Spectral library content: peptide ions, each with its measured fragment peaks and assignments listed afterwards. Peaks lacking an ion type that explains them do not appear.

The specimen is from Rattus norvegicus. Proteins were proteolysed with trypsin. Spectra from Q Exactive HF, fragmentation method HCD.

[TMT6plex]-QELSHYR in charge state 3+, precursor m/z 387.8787
102.056	21	E immonium
110.072	100	H immonium
112.088	11	R-NH3 immonium
136.076	94	Y immonium
158.093	16	y1-NH3
175.119	70	y1
230.171	44	intact tag
238.125	17	y3(2+)
338.183	28	y2
358.229	39	b1
459.277	12	a2
475.242	23	y3
487.272	67	b2
562.270	35	y4
600.358	21	b3
Probability correct: 0.99

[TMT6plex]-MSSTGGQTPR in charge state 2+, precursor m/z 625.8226
112.088	13	R-NH3 immonium
158.093	11	y1-NH3
175.119	32	y1
230.171	100	intact tag
255.145	67	y2-NH3
272.172	28	y2
333.216	22	a1
361.210	34	b1
448.244	11	b2
535.283	10	b3
616.820	24	precursor-H2O(2+)
636.324	14	b4
750.371	14	b6
803.399	16	y8
878.431	33	b7
890.434	51	y9
979.475	41	b8
Probability correct: 0.99

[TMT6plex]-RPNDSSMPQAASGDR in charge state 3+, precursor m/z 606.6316
104.053	22	M immonium
175.119	61	y1
226.119	20	internal PQ
230.170	10	intact tag
297.155	9	internal PQA
356.701	55	b4(2+)
392.681	8	y8-NH3(2+)
400.218	9	b5(2+)
401.195	44	y8(2+)
434.203	14	y4
443.734	30	b6(2+)
505.237	29	y5
509.253	46	b7(2+)
557.779	10	b8(2+)
576.274	51	y6
600.628	13	precursor-H2O(3+)
621.809	30	b9(2+)
657.330	23	b10(2+)
687.306	9	y7-NH3
704.334	27	y7
712.393	12	b4
801.385	100	y8
822.386	15	b14(2+)
869.431	16	b6-NH3
886.462	18	b6
989.509	23	a7
1017.499	26	b7
1106.490	23	y11
Probability correct: 0.99

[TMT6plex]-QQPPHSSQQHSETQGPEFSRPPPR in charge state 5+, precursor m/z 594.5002
110.072	100	H immonium
175.120	28	y1
230.172	15	intact tag
358.232	13	b1
409.233	19	b5(2+)
428.747	16	y7(2+)
466.280	36	y4
486.287	59	b2
541.796	13	y9(2+)
560.297	24	b8(2+)
567.942	13	b13(3+)
570.302	39	y10(2+)
590.899	17	precursor-H2O(5+)
591.097	31	precursor-NH3(5+)
591.298	17	precursor-NH3(5+) isotope
624.323	57	b9(2+)
634.332	16	y11(2+)
634.837	17	y11(2+) isotope
684.857	45	y12(2+)
749.379	42	y13(2+)
783.894	13	y14-H2O(2+)
792.893	74	y14(2+)
Probability correct: 0.99